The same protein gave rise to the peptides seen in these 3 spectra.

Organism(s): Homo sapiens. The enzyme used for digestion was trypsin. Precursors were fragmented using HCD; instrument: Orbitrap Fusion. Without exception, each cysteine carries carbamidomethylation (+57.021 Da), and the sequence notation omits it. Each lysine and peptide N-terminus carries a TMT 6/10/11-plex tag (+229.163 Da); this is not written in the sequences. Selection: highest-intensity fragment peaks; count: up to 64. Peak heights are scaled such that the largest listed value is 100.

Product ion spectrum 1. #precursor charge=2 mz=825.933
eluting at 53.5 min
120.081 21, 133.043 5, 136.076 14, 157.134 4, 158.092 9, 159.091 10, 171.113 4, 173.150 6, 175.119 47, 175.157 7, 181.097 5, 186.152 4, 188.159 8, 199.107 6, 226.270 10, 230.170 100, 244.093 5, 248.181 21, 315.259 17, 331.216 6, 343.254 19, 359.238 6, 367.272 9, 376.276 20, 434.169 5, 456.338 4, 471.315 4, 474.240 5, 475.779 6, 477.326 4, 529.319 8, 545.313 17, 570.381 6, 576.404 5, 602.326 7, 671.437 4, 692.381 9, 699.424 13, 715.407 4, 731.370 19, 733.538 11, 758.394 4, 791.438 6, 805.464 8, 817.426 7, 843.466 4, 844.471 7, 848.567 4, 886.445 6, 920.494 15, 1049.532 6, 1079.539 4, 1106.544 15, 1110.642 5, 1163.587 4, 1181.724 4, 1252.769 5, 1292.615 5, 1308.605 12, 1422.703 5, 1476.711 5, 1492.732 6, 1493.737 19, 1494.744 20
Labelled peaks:
mz,ion
175.119,y1+
359.238,y3+
602.326,y5+
731.370,y6+
1106.544,y9+
1308.605,y11+
343.254,b1+
545.313,b3+
692.381,b4+
805.464,b5+
920.494,b6+
1049.532,b7+
1163.587,b8+
1292.615,b9+
158.092,y1-NH3+
315.259,a1+
817.426,prec-NH3++
120.081,Imm-F
230.170,intact tag
Top candidate: ISDFLDENEALR
Probability: 99%

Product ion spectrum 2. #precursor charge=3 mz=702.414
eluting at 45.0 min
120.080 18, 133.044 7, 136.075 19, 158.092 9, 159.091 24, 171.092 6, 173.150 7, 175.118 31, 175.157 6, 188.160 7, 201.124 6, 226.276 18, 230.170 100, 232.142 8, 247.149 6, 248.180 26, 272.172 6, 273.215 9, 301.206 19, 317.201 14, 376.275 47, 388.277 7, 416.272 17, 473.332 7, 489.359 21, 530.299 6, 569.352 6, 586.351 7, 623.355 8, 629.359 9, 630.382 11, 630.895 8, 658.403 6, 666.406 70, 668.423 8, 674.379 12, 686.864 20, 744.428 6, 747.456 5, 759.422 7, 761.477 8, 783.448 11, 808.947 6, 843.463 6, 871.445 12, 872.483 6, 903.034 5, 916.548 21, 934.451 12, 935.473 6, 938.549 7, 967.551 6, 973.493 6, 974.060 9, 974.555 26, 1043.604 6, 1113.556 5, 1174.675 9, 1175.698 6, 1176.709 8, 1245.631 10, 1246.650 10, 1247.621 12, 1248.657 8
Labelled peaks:
mz,ion
376.275,y1+
489.359,y2+
747.456,y4+
903.034,y11++
301.206,b1+
630.382,b4+
759.422,b5+
623.355,b7++
744.428,b9++
808.947,b10++
273.215,a1+
230.170,intact tag
Top candidate: ALESEKELEELK
Probability: 99%

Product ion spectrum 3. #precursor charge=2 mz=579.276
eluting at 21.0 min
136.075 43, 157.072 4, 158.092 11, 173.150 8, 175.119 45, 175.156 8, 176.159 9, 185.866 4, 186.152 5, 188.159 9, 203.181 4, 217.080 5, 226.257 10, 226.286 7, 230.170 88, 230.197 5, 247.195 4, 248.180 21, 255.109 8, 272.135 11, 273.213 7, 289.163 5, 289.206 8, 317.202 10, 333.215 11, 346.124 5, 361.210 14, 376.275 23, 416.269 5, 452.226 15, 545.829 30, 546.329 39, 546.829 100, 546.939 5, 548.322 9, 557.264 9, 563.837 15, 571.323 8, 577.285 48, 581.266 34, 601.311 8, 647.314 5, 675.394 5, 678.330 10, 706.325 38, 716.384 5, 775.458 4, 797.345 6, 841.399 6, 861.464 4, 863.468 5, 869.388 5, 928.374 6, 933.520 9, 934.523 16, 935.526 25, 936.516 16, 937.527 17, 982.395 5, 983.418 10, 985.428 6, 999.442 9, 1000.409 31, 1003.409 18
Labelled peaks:
mz,ion
175.119,y1+
289.163,y2+
452.226,y3+
581.266,y4+
797.345,y6+
361.210,b1+
577.285,b3+
706.325,b4+
869.388,b5+
983.418,b6+
158.092,y1-NH3+
272.135,y2-NH3+
333.215,a1+
678.330,a4+
841.399,a5+
346.124,int TDE
136.075,Imm-Y
230.170,intact tag
Top candidate: MTDEYNR
Probability: 99%

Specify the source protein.
Centrosomal protein of 290 kDa (CEP290, O15078).